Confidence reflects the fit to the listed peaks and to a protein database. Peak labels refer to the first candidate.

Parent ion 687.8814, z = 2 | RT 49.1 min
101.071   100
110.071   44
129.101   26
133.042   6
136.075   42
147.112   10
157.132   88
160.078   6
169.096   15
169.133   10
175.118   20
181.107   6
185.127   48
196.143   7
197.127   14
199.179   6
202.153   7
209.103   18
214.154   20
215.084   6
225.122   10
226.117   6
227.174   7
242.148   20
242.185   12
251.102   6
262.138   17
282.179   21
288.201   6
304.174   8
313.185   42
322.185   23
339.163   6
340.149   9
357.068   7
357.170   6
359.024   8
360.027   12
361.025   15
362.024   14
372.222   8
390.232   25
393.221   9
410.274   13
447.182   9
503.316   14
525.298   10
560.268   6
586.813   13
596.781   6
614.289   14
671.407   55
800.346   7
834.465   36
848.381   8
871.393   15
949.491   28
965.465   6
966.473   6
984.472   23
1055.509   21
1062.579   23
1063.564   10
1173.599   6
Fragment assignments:
147.112,y1+
262.138,y2+
390.232,y3+
503.316,y4+
671.407,y6+
834.465,y7+
949.491,y8+
1062.579,y9+
185.127,b2+
313.185,b3+
129.101,y1-H2O+
372.222,y3-H2O+
1173.599,y10-NH3+
586.813,y10-H2O++
157.132,a2+
169.096,internal PA
214.154,internal LQ-CO
242.148,internal LQ
242.185,internal LK
282.179,internal PAL
410.274,internal PALK
447.182,internal DYPA
525.298,internal PALKD
101.071,immonium Q
136.075,immonium Y
Hits:
1) ALQIDYPALKDK, probability 99%
Modified residues: none
Formula: C63H103N15O19
Theoretical neutral mass: 1373.7555 Da
Precursor error: -5.2 ppm
Bonds covered: 9 of 11
Protein match: YokE-like PH domain-containing protein (NITMOv2_0928, A0A0K2G9U2)
Position in protein: 28-39
Precursor neutral mass: 1373.748 Da
Residues the ladder does not order: A1-L2, P7-A8
Probably co-isolated: LAHALAADYFER (2+, m/z 688.85): y1+ 175.118, b3+ 322.185, b4+ 393.221, y4+ 614.289, y7+ 871.393, y8+ 984.472, y9+ 1055.509

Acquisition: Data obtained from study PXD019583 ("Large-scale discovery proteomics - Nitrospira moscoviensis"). The sample analysed here came from Nitrospira moscoviensis. The sample: run type: fraction series; strain: M-1; genome: NZ_CP011801.1; material: cells; medium: NOB mineral salts medium with nitrite; setting: membrane bioreactor, steady state; extract: soluble protein fraction, high pH reversed-phase fractionated; fraction: high pH fraction 4. enzyme=trypsin. Instrument used: Q Exactive.